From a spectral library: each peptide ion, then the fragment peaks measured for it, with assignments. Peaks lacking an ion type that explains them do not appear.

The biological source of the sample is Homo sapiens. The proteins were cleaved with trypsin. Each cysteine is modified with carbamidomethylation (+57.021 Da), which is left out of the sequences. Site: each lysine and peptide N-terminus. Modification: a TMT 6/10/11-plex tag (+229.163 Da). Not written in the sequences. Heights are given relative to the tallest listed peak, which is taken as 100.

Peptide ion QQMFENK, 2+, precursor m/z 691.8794
230.170  100 <whole tag>
330.235  14 <a1>
358.229  31 <b1>
376.278  18 <y1>
458.291  4 <a2>
486.288  23 <b2>
490.319  20 <y2>
589.329  5 <a3>
617.325  23 <b3>
619.364  16 <y3>
764.399  12 <b4>
766.426  17 <y4>
893.437  14 <b5>
897.477  11 <y5>
1007.490  6 <b6>
1025.529  19 <y6>
Conf.: almost certain, 99%

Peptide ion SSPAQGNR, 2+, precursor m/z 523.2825
101.071  19 <Imm-Q>
112.087  24 <Imm-R-NH3>
157.108  4 <y1-H2O>
158.092  34 <y1-NH3>
169.097  9 <PA internal>
172.070  3 <GN internal>
175.119  100 <y1>
186.087  2 <QG internal>
230.170  84 <whole tag>
272.135  20 <y2-NH3>
289.163  5 <y2>
289.206  20 <a1>
297.156  22 <PAQ internal>
300.131  3 <QGN internal>
317.202  39 <b1>
329.156  10 <y3-NH3>
346.183  12 <y3>
376.238  23 <a2>
384.187  3 <SPAQ internal>
386.224  16 <b2-H2O>
404.234  81 <b2>
457.214  10 <y4-NH3>
468.221  2 <PAQGN internal>
474.242  5 <y4>
544.330  32 <a4>
545.278  8 <y5>
572.324  67 <b4>
625.309  17 <y6-NH3>
642.329  38 <y6>
672.386  19 <a5>
700.381  34 <b5>
729.368  31 <y7>
740.374  3 <b6-NH3>
757.403  23 <b6>
854.414  3 <b7-NH3>
Conf.: almost certain, 99%